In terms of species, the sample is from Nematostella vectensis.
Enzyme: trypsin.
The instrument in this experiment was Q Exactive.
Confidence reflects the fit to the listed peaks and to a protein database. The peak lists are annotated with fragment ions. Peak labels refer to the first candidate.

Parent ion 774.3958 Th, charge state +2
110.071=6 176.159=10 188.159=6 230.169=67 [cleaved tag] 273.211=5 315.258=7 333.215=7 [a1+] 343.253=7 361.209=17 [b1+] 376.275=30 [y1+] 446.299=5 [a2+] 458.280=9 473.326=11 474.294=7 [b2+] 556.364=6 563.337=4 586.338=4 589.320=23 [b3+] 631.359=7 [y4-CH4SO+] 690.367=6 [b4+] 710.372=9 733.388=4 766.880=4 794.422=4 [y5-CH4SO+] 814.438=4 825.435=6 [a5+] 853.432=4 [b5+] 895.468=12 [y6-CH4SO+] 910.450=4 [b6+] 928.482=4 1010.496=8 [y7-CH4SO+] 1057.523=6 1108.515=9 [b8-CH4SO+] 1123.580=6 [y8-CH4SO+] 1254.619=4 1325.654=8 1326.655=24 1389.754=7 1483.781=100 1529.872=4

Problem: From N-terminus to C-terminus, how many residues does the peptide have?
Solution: 9 residues long.

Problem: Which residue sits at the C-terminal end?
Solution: Lysine, symbol K.

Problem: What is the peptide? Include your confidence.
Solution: {"(tmt)-MIDTYGM(ox)DK(tmt)": "99%"}